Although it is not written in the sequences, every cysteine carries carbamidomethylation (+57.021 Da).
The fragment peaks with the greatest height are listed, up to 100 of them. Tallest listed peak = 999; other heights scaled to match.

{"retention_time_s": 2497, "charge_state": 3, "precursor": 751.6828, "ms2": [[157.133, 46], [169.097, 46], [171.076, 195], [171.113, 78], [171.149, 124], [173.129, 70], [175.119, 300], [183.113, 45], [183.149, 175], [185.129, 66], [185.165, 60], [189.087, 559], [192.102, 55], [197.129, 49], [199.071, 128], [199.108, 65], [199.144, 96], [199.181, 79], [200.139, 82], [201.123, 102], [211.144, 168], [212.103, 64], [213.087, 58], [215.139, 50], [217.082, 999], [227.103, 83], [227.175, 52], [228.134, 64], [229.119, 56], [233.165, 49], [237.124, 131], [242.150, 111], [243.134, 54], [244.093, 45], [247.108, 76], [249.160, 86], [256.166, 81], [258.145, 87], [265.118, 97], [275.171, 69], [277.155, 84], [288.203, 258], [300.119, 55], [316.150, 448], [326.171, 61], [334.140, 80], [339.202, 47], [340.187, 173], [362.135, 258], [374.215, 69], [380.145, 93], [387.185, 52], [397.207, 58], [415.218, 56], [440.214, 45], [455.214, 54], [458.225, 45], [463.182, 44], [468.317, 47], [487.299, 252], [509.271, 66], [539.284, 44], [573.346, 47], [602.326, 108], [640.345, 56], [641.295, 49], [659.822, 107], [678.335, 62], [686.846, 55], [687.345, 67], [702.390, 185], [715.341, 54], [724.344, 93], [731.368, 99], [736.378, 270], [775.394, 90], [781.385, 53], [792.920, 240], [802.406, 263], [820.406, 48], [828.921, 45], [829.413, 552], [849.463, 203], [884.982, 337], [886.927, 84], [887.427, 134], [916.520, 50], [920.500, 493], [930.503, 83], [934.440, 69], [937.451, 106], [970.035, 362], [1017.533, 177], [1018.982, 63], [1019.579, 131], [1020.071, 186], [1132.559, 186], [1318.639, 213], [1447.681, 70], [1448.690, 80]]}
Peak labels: y1 +R at 175.119 | y3 +AQ at 374.215 | y4 +L at 487.299 | y5 +D at 602.326 | y6 +E at 731.368 | y7 +A at 802.406 | y8 +K at 930.503 | y9 +S at 1017.533 | y9^2 at 509.271 | y10 +D at 1132.559 | y11 +W at 1318.639 | y11^2 at 659.822 | y12 +Q(+0.98) at 1447.681 | y12^2 at 724.344 | y14^2 +PL at 829.413 | y15^2 +D at 886.927 | y16^2 +T at 937.451 | y17^2 +Y at 1018.982 | b2 +DT at 217.082 | b3 +Y at 380.145 | y12-18^2 at 715.341 | y14-18^2 at 820.406 | b2-18 at 199.071 | b3-18 at 362.135 | b4-18 at 463.182 | a2 at 189.087 | int(DPL) at 326.171 | int(PLQ(+0.98)) at 340.187 | int(DPLQ(+0.98)) at 455.214 | int(PLQ(+0.98)WD) at 641.295 | y15^2 iso1 at 887.427 | y12 iso1 at 1448.690
Candidates: {"DTYTDPLQ(+0.98)WDSKAEDLAQR": 0.99}
Modified residues: deamidation on Q8
Calculated mass: 2252.0233 Da
Mass error: +1.4 ppm
Share of listed intensity explained: 44%
Observed mass: 2252.027 Da
Order not shown by the fragments: D1-T2, P6-L7, A17-Q18

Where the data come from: The sample originates from Aliivibrio salmonicida LFI1238. Cultures in minimal medium with 1% beta-chitin harvested at mid-exponential phase; supernatant, pellet and chitin-bound fractions; BugBuster lysis, TCA precipitation, short SDS-gel cleanup, in-gel trypsin digestion, C18 ZipTip; label-free LC-MS/MS on Q Exactive. Recorded for this sample: strain: LFI1238; medium: minimal medium with 1% beta-chitin as sole carbon source; time: mid-exponential phase. Proteolysis: trypsin. Acquisition details: instrument Q Exactive, fragmentation HCD.